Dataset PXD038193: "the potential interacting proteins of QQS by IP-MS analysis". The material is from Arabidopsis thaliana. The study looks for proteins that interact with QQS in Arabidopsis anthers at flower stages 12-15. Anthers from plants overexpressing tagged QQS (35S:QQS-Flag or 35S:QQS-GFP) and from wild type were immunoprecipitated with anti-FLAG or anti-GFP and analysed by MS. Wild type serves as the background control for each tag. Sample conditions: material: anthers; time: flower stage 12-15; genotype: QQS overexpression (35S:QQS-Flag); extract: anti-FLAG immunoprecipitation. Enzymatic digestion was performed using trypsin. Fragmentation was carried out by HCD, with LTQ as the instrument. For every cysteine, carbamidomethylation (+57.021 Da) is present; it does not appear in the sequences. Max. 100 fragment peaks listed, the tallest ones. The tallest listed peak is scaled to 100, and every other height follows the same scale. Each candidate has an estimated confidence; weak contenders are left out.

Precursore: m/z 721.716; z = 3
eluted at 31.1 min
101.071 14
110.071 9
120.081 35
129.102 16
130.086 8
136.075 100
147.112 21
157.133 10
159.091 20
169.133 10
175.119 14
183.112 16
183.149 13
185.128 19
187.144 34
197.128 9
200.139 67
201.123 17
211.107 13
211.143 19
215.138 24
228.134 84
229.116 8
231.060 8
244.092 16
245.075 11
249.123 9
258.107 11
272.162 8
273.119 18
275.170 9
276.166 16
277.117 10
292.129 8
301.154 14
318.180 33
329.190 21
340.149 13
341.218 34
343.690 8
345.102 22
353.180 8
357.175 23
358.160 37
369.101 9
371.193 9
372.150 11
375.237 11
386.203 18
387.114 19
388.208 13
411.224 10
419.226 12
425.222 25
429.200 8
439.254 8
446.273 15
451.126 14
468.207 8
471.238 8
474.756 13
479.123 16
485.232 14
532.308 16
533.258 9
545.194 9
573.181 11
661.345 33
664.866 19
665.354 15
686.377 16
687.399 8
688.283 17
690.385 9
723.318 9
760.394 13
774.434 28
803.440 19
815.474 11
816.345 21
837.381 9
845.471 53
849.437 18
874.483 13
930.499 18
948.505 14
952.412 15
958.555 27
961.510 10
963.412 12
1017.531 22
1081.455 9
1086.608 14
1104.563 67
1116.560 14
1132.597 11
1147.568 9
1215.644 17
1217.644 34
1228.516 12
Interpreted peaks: immonium Q = 101.07 | immonium H = 110.07 | y1-H2O = 129.10 | y1-NH3 = 130.09 | immonium Y = 136.08 | y1 = 147.11 | int GEG = 244.09 | int NTG = 273.12 | y3-NH3 = 301.15 | y3 = 318.18 | int LVQ = 341.22 | b6^2+ = 343.69 | b3 = 388.21 | y4 = 419.23 | b7^2+ = 425.22 | b8^2+ = 474.76 | b6 = 686.38 | y7 = 760.39 | b7 = 849.44 | y9 = 930.50 | b8 = 948.51 | y11 = 1116.56 | y12 = 1215.64
First choice: HHIIGQYVVGEGLVQNTGNK, confident
Elemental formula: C95H151N29O29
Monoisotopic mass: 2162.1232 Da
Cleavages seen: 10 of 19
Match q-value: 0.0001
Organism: Arabidopsis thaliana
Apparently also in the isolation window: LNEQLAIESQGLK/2 at m/z 721.90, with b2 = 228.13 | b3 = 357.18 | b4 = 485.23 | y5 = 532.31 | y7 = 774.43 | y8 = 845.47 | y9 = 958.56 | y10 = 1086.61